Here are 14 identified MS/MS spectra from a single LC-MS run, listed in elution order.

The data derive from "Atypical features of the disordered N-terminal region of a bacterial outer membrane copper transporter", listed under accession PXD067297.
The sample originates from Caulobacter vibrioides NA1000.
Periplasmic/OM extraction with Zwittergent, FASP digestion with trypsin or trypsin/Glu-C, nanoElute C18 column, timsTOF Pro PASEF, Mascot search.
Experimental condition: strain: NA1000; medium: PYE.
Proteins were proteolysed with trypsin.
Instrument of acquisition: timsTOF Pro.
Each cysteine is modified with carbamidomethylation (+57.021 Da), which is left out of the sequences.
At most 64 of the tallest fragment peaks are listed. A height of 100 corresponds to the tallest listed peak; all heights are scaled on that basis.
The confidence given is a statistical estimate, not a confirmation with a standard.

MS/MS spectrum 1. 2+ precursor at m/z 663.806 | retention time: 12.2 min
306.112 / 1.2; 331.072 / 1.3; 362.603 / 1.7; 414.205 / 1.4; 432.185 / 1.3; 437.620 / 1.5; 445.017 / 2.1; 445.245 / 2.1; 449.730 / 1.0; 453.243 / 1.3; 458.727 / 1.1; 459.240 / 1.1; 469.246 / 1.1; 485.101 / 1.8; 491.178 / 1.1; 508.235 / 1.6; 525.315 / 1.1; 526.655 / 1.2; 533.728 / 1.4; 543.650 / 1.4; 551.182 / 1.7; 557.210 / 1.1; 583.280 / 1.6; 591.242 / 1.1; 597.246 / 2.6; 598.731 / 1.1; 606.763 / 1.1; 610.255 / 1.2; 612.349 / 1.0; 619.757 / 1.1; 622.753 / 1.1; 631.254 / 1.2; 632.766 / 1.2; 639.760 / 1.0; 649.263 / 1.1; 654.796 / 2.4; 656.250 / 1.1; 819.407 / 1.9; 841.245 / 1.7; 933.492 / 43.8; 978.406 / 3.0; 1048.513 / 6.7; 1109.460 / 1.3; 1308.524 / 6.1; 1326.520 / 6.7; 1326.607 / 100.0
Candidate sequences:
1. YDDPPRGSYTR [highly likely, 90%]
Explained peaks:
583.28,y5
933.49,y8 +PPR
1048.51,y9 +D
491.18,b4
819.41,y7-NH3
458.73,y8-NH3++
654.80,p-H2O++
1326.61,p

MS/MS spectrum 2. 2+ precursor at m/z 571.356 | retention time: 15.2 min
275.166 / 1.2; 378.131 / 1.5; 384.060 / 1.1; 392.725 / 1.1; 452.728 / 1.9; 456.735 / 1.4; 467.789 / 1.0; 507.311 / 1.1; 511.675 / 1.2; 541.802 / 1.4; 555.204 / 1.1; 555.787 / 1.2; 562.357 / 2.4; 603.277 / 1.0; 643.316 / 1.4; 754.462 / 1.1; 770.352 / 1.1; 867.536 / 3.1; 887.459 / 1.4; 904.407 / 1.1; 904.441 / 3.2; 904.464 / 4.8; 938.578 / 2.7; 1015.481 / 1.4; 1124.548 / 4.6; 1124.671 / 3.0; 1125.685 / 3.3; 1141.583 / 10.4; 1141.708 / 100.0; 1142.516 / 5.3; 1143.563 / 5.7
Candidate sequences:
1. KGDRVVVLAGK [highly likely, 90%]
Explained peaks:
275.17,y3 +AGK
507.31,y10++
754.46,b7
867.54,b8 +L
938.58,b9 +A
562.36,p-H2O++
1141.71,p

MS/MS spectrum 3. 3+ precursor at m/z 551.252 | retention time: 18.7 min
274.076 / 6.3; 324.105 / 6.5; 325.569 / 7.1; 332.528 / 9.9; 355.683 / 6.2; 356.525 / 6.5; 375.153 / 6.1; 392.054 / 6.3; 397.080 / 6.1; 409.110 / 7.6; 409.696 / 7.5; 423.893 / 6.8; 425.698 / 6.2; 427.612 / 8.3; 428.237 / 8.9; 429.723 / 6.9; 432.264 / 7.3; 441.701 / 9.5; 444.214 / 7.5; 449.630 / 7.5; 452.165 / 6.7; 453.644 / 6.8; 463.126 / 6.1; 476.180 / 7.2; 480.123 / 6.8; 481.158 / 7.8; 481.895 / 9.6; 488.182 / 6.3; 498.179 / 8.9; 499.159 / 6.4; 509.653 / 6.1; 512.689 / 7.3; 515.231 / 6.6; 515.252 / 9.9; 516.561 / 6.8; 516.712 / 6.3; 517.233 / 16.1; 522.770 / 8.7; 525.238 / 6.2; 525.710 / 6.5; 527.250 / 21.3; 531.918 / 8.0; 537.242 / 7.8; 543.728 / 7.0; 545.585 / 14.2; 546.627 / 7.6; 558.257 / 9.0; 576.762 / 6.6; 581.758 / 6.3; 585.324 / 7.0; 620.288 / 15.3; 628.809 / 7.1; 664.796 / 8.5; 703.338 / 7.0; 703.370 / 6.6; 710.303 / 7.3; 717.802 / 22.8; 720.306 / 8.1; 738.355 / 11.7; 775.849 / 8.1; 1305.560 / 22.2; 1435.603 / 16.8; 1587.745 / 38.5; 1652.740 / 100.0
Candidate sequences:
1. TLDRDHFM(+15.99)SADEAK [highly likely, 90%]
Explained peaks:
620.29,y6
775.85,y13++
738.36,b6
1305.56,b11
717.80,b12++ +E
444.21,y4-H2O
515.25,y5-H2O
710.30,y12-H2O++

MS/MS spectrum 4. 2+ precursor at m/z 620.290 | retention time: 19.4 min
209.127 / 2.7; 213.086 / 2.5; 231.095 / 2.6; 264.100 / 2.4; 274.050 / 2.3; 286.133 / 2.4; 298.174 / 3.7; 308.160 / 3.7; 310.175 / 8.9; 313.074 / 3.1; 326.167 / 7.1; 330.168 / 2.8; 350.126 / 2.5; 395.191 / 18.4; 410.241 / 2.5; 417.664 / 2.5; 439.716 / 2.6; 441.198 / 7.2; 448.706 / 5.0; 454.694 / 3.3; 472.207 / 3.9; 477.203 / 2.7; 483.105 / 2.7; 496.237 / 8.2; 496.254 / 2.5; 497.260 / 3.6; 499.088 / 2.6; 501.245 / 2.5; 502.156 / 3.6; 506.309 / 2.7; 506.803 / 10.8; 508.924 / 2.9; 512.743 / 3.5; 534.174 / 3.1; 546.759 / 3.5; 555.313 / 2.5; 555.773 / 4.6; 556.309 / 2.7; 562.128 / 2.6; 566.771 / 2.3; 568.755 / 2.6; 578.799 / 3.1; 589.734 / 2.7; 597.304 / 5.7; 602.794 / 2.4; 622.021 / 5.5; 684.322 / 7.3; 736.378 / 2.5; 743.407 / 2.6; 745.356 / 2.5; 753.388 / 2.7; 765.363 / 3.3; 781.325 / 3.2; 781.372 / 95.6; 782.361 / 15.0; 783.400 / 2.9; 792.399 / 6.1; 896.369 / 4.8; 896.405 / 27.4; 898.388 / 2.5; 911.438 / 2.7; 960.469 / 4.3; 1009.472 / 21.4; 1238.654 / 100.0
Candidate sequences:
1. ETLDPSTGEYK [almost certain, 99%]
Explained peaks:
310.18,y2 +YK
496.24,y4 +GE
684.32,y6 +ST
781.37,y7 +P
896.41,y8 +D
448.71,y8++
1009.47,y9 +L
555.77,y10++ +T
231.10,b2 +ET
546.76,y10-H2O++
213.09,b2-H2O
326.17,b3-H2O
441.20,b4-H2O
330.17,TLD internal

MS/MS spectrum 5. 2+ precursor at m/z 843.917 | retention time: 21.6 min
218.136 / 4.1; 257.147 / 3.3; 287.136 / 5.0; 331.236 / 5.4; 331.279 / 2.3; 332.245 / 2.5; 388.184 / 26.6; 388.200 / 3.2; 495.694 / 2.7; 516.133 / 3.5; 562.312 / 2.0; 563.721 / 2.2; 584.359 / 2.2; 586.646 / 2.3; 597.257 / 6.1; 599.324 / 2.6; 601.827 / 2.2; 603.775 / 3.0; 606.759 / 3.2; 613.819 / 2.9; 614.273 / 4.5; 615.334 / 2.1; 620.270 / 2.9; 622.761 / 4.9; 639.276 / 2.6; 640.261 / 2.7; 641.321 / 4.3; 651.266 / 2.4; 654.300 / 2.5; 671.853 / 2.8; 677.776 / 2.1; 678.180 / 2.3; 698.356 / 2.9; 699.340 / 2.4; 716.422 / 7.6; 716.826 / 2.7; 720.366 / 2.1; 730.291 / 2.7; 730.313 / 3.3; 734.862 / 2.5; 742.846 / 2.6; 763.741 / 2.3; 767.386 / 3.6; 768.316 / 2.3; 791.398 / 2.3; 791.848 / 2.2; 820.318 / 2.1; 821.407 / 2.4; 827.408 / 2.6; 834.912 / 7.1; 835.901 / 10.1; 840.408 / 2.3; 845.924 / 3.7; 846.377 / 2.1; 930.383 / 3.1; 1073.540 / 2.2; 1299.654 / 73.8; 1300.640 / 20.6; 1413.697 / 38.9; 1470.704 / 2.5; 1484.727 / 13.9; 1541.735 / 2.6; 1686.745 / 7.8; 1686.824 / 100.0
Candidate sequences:
1. TTANPEDNQSNAILAK [highly likely, 90%]
Explained peaks:
331.24,y3 +LAK
716.42,y7
1073.54,y10 +DNQ
1299.65,y12 +PE
1413.70,y13 +N
1484.73,y14 +A
388.18,b4
614.27,b6 +PE
641.32,y12-H2O++
698.36,y13-H2O++
597.26,b6-NH3
834.91,p-H2O++
1686.82,p
287.14,TAN internal

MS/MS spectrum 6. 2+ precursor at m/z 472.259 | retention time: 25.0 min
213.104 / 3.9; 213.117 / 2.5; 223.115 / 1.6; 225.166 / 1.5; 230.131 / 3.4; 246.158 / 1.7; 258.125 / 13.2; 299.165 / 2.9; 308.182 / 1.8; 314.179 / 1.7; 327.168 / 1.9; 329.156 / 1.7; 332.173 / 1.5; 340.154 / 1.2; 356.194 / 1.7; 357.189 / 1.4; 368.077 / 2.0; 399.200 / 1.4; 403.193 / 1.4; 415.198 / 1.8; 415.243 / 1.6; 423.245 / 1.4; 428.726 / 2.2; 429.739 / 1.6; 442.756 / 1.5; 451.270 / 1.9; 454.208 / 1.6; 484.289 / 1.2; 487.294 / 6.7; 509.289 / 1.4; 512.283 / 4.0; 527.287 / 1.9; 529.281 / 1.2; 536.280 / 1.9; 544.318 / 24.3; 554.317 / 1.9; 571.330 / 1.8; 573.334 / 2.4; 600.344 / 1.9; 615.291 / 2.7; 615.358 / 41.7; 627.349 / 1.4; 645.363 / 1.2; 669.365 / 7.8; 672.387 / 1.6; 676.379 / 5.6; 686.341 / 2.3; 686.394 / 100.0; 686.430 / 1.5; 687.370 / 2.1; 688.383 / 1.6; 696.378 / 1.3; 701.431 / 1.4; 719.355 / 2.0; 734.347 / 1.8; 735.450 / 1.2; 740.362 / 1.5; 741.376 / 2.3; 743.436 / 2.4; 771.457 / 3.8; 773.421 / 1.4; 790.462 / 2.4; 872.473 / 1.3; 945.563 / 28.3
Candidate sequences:
1. AWAAGLQAR [almost certain, 99%]
Explained peaks:
246.16,y2 +AR
487.29,y4 +LQ
544.32,y5 +G
615.36,y6 +A
308.18,y6++
686.39,y7 +A
872.47,y8 +W
258.13,b2 +AW
329.16,b3 +A
357.19,y3-NH3
527.29,y5-NH3
669.37,y7-NH3
230.13,a2

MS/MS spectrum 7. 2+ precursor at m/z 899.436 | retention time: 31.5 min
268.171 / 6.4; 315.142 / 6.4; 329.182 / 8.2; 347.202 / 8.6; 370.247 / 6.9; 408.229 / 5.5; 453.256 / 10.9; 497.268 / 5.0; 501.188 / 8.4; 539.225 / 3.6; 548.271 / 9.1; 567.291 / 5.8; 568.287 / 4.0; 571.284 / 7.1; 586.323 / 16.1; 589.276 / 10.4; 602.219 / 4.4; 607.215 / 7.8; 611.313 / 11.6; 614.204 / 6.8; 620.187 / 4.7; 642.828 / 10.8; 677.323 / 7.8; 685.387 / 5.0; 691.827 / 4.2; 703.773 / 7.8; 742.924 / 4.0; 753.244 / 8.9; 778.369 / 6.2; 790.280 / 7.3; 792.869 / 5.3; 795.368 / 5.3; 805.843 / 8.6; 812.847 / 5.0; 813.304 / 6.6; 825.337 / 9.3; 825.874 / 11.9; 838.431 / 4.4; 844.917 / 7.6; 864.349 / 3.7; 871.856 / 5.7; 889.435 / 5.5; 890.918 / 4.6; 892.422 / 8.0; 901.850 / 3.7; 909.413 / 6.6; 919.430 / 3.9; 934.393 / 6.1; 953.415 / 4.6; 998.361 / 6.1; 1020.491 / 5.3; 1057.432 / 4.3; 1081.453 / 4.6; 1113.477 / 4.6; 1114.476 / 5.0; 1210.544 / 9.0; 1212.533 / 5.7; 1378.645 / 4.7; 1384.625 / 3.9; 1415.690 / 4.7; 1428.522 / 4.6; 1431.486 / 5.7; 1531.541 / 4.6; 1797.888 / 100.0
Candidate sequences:
1. AGVSSLAVGM(+15.99)MTEGTTNR [highly likely, 90%]
Explained peaks:
548.27,y5
677.32,y6 +E
778.37,y7 +T
909.41,y8 +M
1113.48,y10 +GM(+15.99)
1212.53,y11 +V
586.32,b7
685.39,b8 +V
889.44,b10 +GM(+15.99)
1020.49,b11 +M
1378.65,y13-H2O
497.27,b6-H2O
890.92,p-NH3++
1114.48,y10 isotope

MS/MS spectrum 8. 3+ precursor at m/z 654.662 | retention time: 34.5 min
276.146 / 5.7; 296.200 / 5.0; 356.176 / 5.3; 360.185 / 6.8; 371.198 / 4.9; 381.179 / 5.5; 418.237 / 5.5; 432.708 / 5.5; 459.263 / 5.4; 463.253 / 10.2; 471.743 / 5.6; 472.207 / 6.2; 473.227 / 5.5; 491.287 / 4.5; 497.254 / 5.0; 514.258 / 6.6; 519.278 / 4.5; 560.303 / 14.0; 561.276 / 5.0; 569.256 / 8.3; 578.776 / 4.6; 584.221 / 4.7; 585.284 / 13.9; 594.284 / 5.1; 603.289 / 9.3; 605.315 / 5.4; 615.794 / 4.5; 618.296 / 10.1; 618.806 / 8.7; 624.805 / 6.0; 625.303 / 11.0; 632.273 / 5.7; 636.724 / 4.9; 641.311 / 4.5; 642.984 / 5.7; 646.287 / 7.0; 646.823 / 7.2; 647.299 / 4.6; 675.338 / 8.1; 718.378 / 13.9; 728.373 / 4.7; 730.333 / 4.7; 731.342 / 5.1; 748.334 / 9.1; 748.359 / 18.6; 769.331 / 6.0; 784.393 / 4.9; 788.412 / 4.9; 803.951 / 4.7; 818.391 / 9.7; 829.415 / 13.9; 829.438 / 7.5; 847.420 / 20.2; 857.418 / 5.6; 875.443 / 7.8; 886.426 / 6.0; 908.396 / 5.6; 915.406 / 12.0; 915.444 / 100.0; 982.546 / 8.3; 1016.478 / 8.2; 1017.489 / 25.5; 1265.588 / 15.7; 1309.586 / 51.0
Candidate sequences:
1. TASEPVYVVTPEEAAAAEK [highly likely, 90%]
Explained peaks:
418.24,y4
560.30,y6 +AA
818.39,y8 +EE
915.44,y9 +P
1016.48,y10 +T
585.28,b6
748.36,b7 +Y
847.42,b8 +V
886.43,y17-H2O++
730.33,b7-H2O
829.42,b8-H2O
459.26,PVYV internal
463.25,YVVT internal
569.26,PEEAAA internal

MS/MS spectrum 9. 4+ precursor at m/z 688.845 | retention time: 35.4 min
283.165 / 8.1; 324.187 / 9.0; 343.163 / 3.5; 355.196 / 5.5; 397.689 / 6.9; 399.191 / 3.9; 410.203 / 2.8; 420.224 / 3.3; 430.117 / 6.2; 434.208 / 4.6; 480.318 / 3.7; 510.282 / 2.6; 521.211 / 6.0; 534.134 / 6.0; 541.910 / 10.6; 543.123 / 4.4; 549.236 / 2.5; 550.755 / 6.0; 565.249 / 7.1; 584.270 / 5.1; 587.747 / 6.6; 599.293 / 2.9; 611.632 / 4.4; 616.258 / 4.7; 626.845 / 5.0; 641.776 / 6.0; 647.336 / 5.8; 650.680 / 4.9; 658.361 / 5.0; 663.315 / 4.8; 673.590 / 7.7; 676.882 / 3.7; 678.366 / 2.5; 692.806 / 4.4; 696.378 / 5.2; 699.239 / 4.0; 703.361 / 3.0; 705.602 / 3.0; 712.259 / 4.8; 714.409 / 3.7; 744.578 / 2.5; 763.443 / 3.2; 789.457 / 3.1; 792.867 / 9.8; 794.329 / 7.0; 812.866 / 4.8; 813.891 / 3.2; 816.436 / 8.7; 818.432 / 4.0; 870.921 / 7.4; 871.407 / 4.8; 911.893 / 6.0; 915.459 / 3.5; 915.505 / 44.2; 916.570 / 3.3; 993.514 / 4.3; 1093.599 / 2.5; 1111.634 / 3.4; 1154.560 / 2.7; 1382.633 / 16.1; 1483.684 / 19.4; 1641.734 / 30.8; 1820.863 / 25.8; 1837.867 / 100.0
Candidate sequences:
1. (-17.03)-QIAGGVHGLVPVGTTGETSTLSHEEHR [highly likely, 90%]
Explained peaks:
663.32,y11++
1382.63,y12 +G
1483.68,y13 +T
792.87,y14++ +T
1641.73,y15 +G
870.92,y16++ +V
1837.87,y17 +P
410.20,b5
703.36,b8 +VHG
816.44,b9 +L
915.51,b10 +V
1111.63,b12 +PV
812.87,y15-NH3++
1820.86,y17-NH3
1093.60,b12-H2O
626.85,b14-NH3++
676.88,b15-H2O++
355.20,PVGT internal

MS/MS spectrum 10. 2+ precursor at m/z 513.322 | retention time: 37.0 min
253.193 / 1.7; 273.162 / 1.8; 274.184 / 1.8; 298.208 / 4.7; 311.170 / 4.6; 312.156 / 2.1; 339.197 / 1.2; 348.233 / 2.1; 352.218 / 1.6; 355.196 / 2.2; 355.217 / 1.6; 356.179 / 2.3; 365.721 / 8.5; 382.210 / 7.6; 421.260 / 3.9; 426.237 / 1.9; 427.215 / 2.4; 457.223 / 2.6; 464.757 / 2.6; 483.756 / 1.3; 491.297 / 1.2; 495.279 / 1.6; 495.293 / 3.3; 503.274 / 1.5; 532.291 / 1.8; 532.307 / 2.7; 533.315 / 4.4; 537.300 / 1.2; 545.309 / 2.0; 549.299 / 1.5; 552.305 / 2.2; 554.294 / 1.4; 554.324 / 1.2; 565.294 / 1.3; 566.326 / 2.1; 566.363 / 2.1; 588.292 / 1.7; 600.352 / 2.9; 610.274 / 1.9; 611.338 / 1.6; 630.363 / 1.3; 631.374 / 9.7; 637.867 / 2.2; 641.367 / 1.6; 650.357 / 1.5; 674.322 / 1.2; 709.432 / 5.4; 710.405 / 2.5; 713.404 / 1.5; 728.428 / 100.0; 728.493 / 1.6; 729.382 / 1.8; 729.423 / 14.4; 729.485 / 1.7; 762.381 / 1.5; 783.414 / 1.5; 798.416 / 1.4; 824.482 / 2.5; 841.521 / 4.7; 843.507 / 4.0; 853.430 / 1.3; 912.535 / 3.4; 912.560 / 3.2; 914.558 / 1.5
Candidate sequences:
1. LAIPVNALSK [almost certain, 99%]
Explained peaks:
532.31,y5
631.37,y6 +V
728.43,y7 +P
841.52,y8 +I
421.26,y8++
912.56,y9 +A
298.21,b3 +LAI
824.48,y8-NH3
311.17,PVN internal
382.21,PVNA internal
495.29,PVNAL internal

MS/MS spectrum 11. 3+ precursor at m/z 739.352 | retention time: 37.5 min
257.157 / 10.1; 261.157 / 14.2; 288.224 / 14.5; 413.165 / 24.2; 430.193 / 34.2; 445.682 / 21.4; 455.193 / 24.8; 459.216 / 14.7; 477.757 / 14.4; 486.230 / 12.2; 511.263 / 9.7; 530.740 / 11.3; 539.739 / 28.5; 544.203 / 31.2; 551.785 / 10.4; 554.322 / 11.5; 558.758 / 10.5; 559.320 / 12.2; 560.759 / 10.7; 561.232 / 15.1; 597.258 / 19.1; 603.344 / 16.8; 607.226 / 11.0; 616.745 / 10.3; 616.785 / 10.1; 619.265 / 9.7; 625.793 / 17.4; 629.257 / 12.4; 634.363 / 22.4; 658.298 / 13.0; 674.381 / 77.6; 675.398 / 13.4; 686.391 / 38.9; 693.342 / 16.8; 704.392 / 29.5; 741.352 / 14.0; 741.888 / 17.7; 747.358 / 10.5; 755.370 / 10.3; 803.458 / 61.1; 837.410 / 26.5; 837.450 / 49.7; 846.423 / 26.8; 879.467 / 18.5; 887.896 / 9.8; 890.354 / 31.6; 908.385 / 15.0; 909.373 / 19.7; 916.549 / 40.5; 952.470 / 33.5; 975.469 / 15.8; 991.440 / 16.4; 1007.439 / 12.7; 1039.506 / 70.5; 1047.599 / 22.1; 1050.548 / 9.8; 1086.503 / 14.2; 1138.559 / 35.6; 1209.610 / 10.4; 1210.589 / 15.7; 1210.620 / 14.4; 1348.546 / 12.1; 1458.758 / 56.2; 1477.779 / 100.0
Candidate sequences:
1. TYNNEANTVAVSDYATVDLR [highly likely, 90%]
Explained peaks:
603.34,y5
674.38,y6 +A
837.45,y7 +Y
952.47,y8 +D
1039.51,y9 +S
1138.56,y10 +V
1209.61,y11 +A
1007.44,b9
890.35,b8-H2O
1210.62,y11 isotope
Looks chimeric with: QSDVMIVAGTLTNK, 2+, precursor 738.89. Ions: y2 261.16, b4 430.19, b5 561.23, y7 704.39, y8 803.46, y9 916.55

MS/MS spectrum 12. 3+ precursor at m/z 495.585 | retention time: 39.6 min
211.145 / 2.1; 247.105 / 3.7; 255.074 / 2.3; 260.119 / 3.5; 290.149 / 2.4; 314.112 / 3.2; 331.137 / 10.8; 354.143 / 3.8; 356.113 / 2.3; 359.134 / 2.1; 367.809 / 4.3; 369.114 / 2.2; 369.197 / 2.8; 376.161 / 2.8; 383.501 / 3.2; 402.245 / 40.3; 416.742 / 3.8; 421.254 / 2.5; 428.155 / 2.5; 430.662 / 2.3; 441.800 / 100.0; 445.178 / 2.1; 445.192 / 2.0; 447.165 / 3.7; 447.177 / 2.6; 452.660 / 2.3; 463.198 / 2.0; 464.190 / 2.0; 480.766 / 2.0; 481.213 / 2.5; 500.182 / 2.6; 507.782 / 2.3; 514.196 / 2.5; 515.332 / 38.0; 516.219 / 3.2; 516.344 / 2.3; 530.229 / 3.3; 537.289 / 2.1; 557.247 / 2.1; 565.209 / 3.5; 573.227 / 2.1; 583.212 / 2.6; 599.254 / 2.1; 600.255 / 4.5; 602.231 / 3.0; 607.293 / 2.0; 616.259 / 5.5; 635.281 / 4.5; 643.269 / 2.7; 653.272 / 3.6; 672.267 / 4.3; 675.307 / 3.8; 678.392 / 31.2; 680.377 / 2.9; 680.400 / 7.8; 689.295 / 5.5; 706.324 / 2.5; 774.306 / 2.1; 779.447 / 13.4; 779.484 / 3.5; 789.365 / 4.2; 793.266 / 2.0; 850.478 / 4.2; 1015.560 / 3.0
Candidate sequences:
1. NNFSATATYLLNR [almost certain, 99%]
Explained peaks:
402.25,y3 +LNR
515.33,y4 +L
678.39,y5 +Y
779.45,y6 +T
850.48,y7 +A
376.16,b3 +NNF
463.20,b4 +S
635.28,b6 +AT
706.32,b7 +A
416.74,y7-H2O++
359.13,b3-NH3
445.18,b4-H2O
516.22,b5-H2O
689.30,b7-NH3
789.37,b8-H2O

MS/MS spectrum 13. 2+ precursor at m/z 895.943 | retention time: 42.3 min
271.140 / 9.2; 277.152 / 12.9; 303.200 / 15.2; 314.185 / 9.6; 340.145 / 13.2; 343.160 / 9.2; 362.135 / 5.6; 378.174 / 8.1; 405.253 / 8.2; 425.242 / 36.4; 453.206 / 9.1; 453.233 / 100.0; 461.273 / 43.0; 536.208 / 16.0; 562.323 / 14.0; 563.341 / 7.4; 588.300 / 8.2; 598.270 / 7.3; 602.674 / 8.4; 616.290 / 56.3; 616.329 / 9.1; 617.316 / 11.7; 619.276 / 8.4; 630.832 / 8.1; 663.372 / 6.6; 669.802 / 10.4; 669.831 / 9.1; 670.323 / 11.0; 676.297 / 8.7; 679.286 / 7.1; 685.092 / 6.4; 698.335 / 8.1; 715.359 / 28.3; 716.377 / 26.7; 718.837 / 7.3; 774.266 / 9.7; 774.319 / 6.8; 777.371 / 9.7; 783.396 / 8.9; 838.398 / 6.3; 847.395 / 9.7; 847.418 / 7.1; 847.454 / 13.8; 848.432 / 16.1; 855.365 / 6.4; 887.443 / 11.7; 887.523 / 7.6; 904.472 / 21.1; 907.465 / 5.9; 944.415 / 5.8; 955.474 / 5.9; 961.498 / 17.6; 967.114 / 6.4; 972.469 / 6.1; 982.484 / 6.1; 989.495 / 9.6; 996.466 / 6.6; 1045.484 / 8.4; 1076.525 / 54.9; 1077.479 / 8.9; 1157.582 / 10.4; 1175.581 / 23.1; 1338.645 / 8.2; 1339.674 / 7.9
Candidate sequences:
1. (-17.03)-QDLLYVDGGPSTTGTVGK [almost certain, 99%]
Explained peaks:
303.20,y3 +VGK
461.27,y5 +GT
562.32,y6 +T
663.37,y7 +T
847.45,y9 +PS
904.47,y10 +G
961.50,y11 +G
1076.53,y12 +D
1175.58,y13 +V
588.30,y13++
1338.65,y14 +Y
669.83,y14++
340.15,b3 +(-17.03)-QDL
453.23,b4 +L
616.29,b5 +Y
715.36,b6 +V
1157.58,y13-H2O
698.34,b6-NH3
425.24,a4
887.44,p-NH3++
343.16,GPST internal

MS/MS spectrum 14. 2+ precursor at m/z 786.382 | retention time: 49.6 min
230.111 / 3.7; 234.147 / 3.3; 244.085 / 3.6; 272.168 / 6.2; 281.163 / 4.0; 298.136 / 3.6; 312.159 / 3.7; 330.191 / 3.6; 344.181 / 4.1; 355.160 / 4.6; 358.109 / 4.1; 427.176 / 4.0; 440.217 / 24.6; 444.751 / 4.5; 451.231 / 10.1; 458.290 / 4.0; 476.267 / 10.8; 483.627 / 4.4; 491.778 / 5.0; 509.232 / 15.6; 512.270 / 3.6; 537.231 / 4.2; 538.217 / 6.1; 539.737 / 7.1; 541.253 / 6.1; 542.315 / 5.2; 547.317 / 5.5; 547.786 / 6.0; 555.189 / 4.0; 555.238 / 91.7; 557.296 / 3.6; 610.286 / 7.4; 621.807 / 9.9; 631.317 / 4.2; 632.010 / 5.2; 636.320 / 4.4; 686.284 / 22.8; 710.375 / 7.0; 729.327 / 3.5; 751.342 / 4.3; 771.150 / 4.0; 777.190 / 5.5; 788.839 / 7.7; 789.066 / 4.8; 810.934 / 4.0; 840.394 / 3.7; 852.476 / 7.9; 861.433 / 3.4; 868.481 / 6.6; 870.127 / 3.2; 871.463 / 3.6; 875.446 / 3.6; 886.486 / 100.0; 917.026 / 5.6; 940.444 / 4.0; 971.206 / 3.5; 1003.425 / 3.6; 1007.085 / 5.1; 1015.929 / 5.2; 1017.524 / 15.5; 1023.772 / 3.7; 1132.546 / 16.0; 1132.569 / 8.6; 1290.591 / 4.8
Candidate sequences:
1. (-17.03)-QSLQDMPELAELSK [almost certain, 99%]
Explained peaks:
234.15,y2 +SK
476.27,y4 +EL
547.32,y5 +A
886.49,y8 +PEL
1017.52,y9 +M
1132.55,y10 +D
312.16,b3 +(-17.03)-QSL
440.22,b4 +Q
555.24,b5 +D
686.28,b6 +M
868.48,y8-H2O
621.81,y11-H2O++
537.23,b5-H2O
538.22,b5-NH3